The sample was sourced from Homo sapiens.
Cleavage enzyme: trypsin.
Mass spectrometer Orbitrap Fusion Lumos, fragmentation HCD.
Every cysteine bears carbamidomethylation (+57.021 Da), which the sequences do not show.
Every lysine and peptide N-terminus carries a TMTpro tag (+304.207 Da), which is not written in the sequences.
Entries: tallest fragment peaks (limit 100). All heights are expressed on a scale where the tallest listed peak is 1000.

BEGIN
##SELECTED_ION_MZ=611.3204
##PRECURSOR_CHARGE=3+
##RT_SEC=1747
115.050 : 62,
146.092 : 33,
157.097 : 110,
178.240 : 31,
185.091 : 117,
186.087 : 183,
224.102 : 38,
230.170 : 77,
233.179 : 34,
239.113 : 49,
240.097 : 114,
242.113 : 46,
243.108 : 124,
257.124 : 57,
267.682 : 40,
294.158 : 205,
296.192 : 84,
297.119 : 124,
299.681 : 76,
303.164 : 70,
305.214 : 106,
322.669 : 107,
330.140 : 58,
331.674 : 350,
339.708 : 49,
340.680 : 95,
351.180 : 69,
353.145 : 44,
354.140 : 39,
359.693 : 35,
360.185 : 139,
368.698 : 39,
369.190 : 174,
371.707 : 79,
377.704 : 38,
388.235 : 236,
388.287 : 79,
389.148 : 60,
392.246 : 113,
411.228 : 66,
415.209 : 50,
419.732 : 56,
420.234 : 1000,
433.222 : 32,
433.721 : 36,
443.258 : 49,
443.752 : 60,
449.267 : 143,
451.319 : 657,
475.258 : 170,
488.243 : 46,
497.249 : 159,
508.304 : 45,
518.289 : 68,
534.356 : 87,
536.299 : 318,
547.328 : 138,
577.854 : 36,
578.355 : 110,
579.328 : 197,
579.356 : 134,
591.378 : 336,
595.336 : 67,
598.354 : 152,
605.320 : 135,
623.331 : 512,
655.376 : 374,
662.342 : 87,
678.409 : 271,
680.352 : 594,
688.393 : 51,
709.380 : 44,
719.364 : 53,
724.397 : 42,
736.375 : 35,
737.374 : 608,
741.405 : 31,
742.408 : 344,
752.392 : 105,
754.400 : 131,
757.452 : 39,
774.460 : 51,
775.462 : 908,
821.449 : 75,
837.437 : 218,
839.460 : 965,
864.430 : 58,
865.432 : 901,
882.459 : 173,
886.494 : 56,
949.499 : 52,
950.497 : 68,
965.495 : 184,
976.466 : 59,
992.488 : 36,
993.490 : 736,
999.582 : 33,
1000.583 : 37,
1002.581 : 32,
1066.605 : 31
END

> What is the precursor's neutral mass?
The expression (m/z − 1.00728) × 3 evaluates to 1830.939 Da.

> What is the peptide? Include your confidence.
SGSSGGQQPSGM(+15.99)K (confidence 0.99)

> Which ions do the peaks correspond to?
[(420.23, "y5²⁺"), (839.46, "y5"), (775.46, "y5-CH4SO"), (865.43, "b7"), (993.49, "b8"), (451.32, "y1"), (737.37, "b6"), (680.35, "b5"), (623.33, "b4"), (655.38, "y3"), (742.41, "y4"), (591.38, "y3-CH4SO"), (536.30, "b3"), (678.41, "y4-CH4SO"), (388.24, "y5-CH4SO²⁺"), (837.44, "a7"), (965.50, "a8"), (186.09, "int(GQ)"), (475.26, "y6-H2O²⁺"), (598.35, "y2"), (449.27, "b2"), (243.11, "int(GGQ)"), (185.09, "int(PS)"), (392.25, "b1"), (157.10, "int(PS-CO)"), (305.21, "tag ion"), (534.36, "y2-CH4SO"), (662.34, "b5-H2O"), (371.71, "y4²⁺"), (299.68, "y2²⁺"), (821.45, "y5-H2O"), (518.29, "b3-H2O"), (950.50, "y6-NH3"), (595.34, "a4"), (411.23, "y5-H2O²⁺"), (115.05, "int(GG)"), (389.15, "int(PSGM(+15.99))"), (976.47, "b8-NH3"), (330.14, "int(SGGQ)"), (257.12, "int(QQ)"), (719.36, "b6-H2O"), (949.50, "y6-H2O"), (339.71, "y4-CH4SO²⁺"), (242.11, "int(PSG)"), (508.30, "a3"), (709.38, "a6"), (724.40, "y4-H2O"), (267.68, "y2-CH4SO²⁺"), (224.10, "int(PSG-H2O)")]

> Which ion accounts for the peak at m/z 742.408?
mz=742.408; ion=y4; description=the last 4 residues (SGMK), charge 1+

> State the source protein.
MICOS complex subunit MIC25 (CHCHD6, Q9BRQ6), residues 72 to 84.

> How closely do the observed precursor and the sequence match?
A theoretical m/z of 611.3203 puts the error at +0.1 ppm.

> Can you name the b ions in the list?
b1, b2, b3, b4, b5, b6, b7 and b8.